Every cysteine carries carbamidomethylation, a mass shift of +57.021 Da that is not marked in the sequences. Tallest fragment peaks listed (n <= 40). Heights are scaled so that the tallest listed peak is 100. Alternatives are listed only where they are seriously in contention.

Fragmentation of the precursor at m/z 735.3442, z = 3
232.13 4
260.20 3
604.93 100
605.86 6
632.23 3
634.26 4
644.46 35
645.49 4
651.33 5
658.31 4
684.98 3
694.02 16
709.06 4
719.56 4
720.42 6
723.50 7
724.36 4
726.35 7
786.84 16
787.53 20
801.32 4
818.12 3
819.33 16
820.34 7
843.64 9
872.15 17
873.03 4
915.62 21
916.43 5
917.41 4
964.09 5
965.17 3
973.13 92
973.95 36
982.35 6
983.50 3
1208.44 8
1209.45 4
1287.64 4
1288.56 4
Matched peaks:
1287.64	y12
644.46	y12(2+)
694.02	y13(2+) +V
786.84	y14(2+) +W
843.64	y15(2+) +L
872.15	y16(2+) +G
915.62	y17(2+) +S
973.13	y18(2+) +D
260.20	b2 +CV
632.23	b6
684.98	y13-H2O(2+)
604.93	y17-H2O(3+)
964.09	y18-H2O(2+)
232.13	a2
1288.56	y12 13C
Possible identities:
1) CVDSGLWVPEANKGQETEGK (0.90)
Mods: only the fixed ones
Formula: C93H146N26O34S
Calculated mass: 2203.0215 Da
Share of listed intensity explained: 65%
Bonds covered: 7 of 19
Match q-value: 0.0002

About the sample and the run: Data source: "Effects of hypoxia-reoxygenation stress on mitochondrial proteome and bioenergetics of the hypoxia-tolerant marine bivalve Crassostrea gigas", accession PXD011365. Sample: Magallana gigas. Conditions of this sample: material: gill mitochondria; extract: phosphoprotein-enriched mitochondrial proteins. Cleavage enzyme: trypsin. Expect fragment mass errors of up to 0.5 m/z.